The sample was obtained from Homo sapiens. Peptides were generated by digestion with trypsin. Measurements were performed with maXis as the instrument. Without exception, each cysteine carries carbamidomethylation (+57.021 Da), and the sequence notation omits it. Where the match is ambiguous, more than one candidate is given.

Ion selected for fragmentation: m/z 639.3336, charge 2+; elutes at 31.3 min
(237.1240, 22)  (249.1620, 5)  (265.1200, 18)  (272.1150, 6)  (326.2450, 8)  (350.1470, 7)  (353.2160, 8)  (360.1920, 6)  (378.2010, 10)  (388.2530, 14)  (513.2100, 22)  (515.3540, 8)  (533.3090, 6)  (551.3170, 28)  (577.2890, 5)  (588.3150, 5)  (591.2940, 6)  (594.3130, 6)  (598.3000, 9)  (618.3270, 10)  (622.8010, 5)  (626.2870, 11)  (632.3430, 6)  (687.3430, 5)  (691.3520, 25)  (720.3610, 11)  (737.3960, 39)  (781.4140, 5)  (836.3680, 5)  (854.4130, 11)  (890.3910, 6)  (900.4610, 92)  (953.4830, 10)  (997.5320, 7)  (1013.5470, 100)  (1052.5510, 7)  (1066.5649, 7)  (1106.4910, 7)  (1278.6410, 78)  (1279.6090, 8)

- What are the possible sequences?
  * TYLYWYLQK [99%]

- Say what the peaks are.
  388.2530 [y3] | 551.3170 [y4] | 737.3960 [y5] | 900.4610 [y6] | 1013.5470 [y7] | 265.1200 [b2] | 378.2010 [b3] | 890.3910 [b6] | 533.3090 [y4-18] | 720.3610 [y5-17] | 360.1920 [b3-18] | 237.1240 [a2] | 350.1470 [int(YW)] | 513.2100 [int(YWY)] | 591.2940 [int(WYLQ)]

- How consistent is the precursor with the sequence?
  Theoretical m/z = 639.3319, thus error = +2.7 ppm.

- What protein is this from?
  Immunoglobulin kappa variable 2D-29 (IGKV2D-29, A0A075B6S2), residues 56 to 64 (shared; other genes: 1).